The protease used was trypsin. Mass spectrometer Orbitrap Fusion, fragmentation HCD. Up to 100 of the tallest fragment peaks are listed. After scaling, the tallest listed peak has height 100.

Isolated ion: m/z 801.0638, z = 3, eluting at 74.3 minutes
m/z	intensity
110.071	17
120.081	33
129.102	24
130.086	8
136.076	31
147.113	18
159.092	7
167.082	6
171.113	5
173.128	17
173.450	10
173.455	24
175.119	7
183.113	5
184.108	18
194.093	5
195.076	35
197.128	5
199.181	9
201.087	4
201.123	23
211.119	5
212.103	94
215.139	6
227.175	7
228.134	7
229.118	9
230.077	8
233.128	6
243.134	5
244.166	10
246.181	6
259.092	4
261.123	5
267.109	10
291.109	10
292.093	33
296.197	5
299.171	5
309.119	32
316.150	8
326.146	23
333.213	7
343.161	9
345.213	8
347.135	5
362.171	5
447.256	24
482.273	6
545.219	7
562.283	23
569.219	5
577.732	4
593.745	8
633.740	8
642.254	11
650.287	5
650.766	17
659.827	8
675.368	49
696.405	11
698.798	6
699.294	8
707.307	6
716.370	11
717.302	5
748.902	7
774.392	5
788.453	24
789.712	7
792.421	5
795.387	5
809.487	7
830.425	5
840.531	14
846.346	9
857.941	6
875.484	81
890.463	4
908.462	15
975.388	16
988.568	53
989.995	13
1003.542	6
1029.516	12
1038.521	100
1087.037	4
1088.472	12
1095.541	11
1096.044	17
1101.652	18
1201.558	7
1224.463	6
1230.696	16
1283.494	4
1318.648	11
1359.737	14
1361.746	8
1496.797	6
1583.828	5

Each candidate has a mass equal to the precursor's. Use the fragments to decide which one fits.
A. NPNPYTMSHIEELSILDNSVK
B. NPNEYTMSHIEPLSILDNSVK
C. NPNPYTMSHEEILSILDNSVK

It is C, NPNPYTMSHEEILSILDNSVK.

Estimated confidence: near certain
Ion assignments:
110.071 → immonium H
129.102 → y1-H2O
130.086 → y1-NH3
136.076 → immonium Y
147.113 → y1
173.128 → int. LS-CO
183.113 → int. LS-H2O
184.108 → a2
194.093 → b2-H2O
195.076 → b2-NH3
199.181 → int. IL-CO
201.123 → int. LS
212.103 → b2
215.139 → int. EI-CO
227.175 → int. IL
229.118 → int. LD
230.077 → int. DN
233.128 → int. PY-CO
243.134 → int. EI
246.181 → y2
259.092 → int. EE
261.123 → int. PY
267.109 → int. HE
309.119 → b3-NH3
326.146 → b3
333.213 → y3
343.161 → int. LDN
362.171 → int. PYT
447.256 → y4
562.283 → y5
577.732 → b10-NH3^2+
642.254 → b11-NH3^2+
650.766 → b11^2+
675.368 → y6
698.798 → b12-NH3^2+
699.294 → b12-NH3^2+ isotope
707.307 → b12^2+
717.302 → int. PYTMSH
748.902 → y13^2+
788.453 → y7
792.421 → y14^2+
795.387 → precursor-NH3^3+
857.941 → y15^2+
875.484 → y8
908.462 → y16^2+
988.568 → y9
989.995 → y17^2+
1029.516 → y18-H2O^2+
1038.521 → y18^2+
1087.037 → y19-NH3^2+
1095.541 → y19^2+
1096.044 → y19^2+ isotope
1101.652 → y10
1230.696 → y11
1283.494 → b11-NH3
1359.737 → y12
1496.797 → y13
1583.828 → y14